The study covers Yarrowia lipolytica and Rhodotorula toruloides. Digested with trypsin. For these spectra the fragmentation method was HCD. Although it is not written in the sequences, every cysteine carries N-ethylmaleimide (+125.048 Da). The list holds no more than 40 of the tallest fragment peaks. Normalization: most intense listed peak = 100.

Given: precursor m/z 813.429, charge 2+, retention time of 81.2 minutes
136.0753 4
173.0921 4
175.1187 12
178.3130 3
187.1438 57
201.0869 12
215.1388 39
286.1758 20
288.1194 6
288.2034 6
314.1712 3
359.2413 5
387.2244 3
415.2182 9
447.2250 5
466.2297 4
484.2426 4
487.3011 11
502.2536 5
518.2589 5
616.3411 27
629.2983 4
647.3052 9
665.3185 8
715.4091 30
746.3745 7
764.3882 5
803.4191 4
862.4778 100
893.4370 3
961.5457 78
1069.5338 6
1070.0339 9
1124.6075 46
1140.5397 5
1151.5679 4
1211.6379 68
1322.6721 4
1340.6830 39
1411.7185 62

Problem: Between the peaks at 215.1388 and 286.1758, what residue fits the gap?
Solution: Observed 71.0370, residue mass 71.0371, matched to alanine (A).

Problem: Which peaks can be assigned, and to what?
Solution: 175.12 -> y1 +R, 288.20 -> y2 +L, 359.24 -> y3 +A, 487.30 -> y4 +Q, 616.34 -> y5 +E, 715.41 -> y6 +V, 862.48 -> y7 +F, 961.55 -> y8 +V, 1124.61 -> y9 +Y, 1211.64 -> y10 +S, 1340.68 -> y11 +E, 1411.72 -> y12 +A, 215.14 -> b2 +TL, 286.18 -> b3 +A, 415.22 -> b4 +E, 502.25 -> b5 +S, 665.32 -> b6 +Y, 764.39 -> b7 +V, 1322.67 -> y11-H2O, 484.24 -> b5-H2O, 647.31 -> b6-H2O, 746.37 -> b7-H2O, 893.44 -> b8-H2O, 187.14 -> a2, 387.22 -> a4, 173.09 -> internal AE-CO, 201.09 -> internal AE, 288.12 -> internal AES, 314.17 -> internal LAE, 136.08 -> immonium Y

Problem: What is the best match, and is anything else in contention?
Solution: TLAESYVFVEQALR (prob. 99%)

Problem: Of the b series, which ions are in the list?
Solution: b2, b3, b4, b5, b6 and b7.

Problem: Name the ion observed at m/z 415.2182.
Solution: Peak at m/z 415.2182, assigned b4: the first 4 residues (TLAE), charge 1+.

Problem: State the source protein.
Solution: Microtubule associated protein (AAT19DRAFT_15659, A0A2T0A7T6, Rhodotorula toruloides), residues 1180 to 1193; the same sequence is also encoded elsewhere (other genes: 2).